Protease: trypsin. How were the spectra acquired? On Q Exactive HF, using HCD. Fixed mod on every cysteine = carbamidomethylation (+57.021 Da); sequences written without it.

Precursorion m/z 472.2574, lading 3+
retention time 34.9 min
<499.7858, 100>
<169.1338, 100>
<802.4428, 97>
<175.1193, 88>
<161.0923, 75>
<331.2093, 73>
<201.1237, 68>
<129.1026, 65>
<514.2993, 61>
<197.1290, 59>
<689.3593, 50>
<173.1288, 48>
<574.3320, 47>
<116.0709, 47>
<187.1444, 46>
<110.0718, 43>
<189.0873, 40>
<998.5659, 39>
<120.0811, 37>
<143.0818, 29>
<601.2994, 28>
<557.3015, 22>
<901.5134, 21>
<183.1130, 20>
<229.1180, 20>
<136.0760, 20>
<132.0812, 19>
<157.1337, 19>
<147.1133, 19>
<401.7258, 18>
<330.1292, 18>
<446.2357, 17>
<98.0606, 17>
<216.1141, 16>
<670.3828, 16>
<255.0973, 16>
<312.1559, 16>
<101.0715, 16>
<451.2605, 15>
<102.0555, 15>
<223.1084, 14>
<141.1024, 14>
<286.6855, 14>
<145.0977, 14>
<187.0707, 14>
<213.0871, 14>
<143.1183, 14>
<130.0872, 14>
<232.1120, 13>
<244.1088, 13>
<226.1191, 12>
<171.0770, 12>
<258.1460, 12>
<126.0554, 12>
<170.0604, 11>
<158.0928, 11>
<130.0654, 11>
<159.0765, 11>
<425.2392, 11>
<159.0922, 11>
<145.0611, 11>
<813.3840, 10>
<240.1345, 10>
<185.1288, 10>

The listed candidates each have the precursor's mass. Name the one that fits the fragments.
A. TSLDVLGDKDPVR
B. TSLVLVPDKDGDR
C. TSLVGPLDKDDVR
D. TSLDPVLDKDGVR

The answer is D, TSLDPVLDKDGVR.

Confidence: confident
Peak annotations: y1-NH3 at 158.09; a2 at 161.09; b2-H2O at 171.08; y1 at 175.12; b2 at 189.09; DPV internal at 312.16; y3 at 331.21; y7 2+ at 401.73; LDPV internal at 425.24; y4 at 446.24; y8 2+ at 451.26; y9 2+ at 499.79; y10 2+ at 557.30; y5 at 574.33; y6 at 689.36; y7 at 802.44; y8 at 901.51; y9 at 998.57